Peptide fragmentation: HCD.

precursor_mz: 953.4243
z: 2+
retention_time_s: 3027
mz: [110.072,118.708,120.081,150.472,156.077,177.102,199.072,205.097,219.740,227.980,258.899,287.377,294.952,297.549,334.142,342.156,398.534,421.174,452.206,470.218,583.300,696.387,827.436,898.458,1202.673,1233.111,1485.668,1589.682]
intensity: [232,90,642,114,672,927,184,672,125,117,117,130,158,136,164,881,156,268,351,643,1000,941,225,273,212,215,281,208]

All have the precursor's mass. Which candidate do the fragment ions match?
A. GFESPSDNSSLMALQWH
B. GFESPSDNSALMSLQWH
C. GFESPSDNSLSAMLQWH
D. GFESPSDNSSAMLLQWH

D.

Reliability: 99%
What each peak is: 583.300 [y4+], 696.387 [y5+], 177.102 [a2+], 342.156 [y2+], 156.077 [y1+], 205.097 [b2+], 470.218 [y3+], 120.081 [Imm-F], 452.206 [y3-H2O+], 1485.668 [y13+], 898.458 [y7+], 421.174 [b4+], 110.072 [Imm-H], 827.436 [y6+], 334.142 [b3+]